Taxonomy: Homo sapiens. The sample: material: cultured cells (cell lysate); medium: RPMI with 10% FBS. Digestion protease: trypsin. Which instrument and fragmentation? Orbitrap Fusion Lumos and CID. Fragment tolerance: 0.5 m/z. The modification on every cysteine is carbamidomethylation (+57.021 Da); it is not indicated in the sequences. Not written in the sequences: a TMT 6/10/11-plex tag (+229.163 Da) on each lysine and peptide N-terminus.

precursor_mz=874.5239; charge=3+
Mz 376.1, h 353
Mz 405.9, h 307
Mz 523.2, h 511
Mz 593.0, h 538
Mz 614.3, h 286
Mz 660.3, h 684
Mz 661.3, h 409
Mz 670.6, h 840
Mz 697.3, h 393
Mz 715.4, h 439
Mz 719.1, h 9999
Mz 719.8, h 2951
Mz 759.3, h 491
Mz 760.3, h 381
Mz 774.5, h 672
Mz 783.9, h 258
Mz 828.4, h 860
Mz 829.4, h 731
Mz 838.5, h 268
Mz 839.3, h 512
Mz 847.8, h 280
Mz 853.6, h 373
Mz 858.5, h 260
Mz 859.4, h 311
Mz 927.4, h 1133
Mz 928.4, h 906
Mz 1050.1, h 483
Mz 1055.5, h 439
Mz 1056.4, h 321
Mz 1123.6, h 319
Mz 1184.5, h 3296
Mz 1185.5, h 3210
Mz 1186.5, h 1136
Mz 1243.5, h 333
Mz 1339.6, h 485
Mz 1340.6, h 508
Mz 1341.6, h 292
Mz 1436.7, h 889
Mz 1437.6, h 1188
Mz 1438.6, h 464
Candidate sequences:
* ALSITLVQEPPPVSTVVHFK as its M+1 isotope	favoured, 80%
* ALSITLVQ[Deamidated]EPPPVSTVVHFK	outside chance, 5%
Either deamidation, or the instrument picked a heavier isotope.
From protein: Tensin-3 (TNS3, Q68CZ2); Taxon: Homo sapiens
Peak assignments (best match):
376.1 y(1)+
523.2 y(2)+
660.3 y(3)+
759.3 y(4)+
858.5 y(5)+
1339.6 y(10)+
670.6 y(10)++
1436.7 y(11)+
719.1 y(11)++
847.8 y(13)++
614.3 b(4)+
715.4 b(5)+
828.4 b(6)+
927.4 b(7)+
1055.5 b(8)+
1184.5 b(9)+
838.5 y(13)-H2O++
697.3 b(5)-H2O+
1056.4 b(8)+ isotope
1340.6 y(10)+ isotope